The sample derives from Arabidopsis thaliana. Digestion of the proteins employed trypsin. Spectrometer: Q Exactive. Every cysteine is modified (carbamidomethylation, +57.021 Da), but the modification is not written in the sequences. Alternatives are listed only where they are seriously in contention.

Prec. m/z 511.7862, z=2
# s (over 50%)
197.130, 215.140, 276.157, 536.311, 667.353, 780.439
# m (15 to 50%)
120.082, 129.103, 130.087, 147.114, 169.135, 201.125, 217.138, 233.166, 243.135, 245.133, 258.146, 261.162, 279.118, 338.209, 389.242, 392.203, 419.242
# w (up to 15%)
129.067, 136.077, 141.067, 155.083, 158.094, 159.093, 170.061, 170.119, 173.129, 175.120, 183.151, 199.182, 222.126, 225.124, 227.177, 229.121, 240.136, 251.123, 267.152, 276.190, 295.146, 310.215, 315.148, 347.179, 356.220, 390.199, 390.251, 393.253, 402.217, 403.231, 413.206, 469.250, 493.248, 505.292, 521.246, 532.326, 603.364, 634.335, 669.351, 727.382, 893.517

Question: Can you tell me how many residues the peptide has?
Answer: Residue count: 8.

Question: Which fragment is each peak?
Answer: y1 (147.114), y2 (276.157), y3 (389.242), y4 (536.311), y5 (667.353), y6 (780.439), y7 (893.517), b2 (243.135), b3 (356.220), b5 (634.335), y1-H2O (129.103), y1-NH3 (130.087), y2-H2O (258.146), b2-H2O (225.124), b3-H2O (338.209), b4-H2O (469.250), a2 (215.140), int. LL-CO (199.182), int. LM-CO (217.138), int. LL (227.177), int. FL-CO (233.166), int. LM (245.133), int. MF-CO (251.123), int. FL (261.162), int. MF (279.118), int. LMF (392.203), int. MFLE (521.246), immonium F (120.082)

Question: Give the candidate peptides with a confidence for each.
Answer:
1. ELLMFLEK (prob. 99%)